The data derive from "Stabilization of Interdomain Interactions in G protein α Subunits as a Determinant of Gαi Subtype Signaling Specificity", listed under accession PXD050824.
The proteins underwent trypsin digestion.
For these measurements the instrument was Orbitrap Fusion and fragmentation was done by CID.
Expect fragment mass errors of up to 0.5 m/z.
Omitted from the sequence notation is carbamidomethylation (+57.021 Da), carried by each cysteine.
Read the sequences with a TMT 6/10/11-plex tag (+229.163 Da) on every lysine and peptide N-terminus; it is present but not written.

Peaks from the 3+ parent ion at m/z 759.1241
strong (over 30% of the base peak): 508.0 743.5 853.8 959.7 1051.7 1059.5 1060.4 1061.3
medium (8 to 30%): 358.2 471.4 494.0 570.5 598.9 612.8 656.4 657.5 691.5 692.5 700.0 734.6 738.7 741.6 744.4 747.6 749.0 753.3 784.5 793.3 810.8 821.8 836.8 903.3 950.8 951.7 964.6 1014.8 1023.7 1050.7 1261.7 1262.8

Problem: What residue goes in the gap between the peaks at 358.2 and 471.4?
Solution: Delta = 113.2; match: leucine or isoleucine (L/I) (residue mass 113.1).

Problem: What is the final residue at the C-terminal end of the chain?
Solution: Lysine [K].

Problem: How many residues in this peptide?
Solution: Length: 15 residues.

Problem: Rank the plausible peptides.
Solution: QLVSKPLSSSVSNNK 0.99

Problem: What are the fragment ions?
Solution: b1 at 358.2 | b2 at 471.4 | b5^2 at 508.0 | b3 at 570.5 | b7^2 at 612.8 | b8^2 at 656.4 | y4 at 691.5 | y4+i at 692.5 | b9^2 at 700.0 | b10-H2O^2 at 734.6 | b10^2 at 743.5 | precursor-H2O^3 at 753.3 | b11^2 at 793.3 | b12^2 at 836.8 | y12^2 at 853.8 | y13^2 at 903.3 | b14^2 or y14-H2O^2 at 950.8 | y14^2 at 959.7 | y7 at 964.6 | b5 at 1014.8 | y8 at 1051.7 | y10 at 1261.7 | y10+i at 1262.8

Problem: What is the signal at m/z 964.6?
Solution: At m/z 964.6: y7, corresponding to the last 7 residues (SSVSNNK), charge 1+.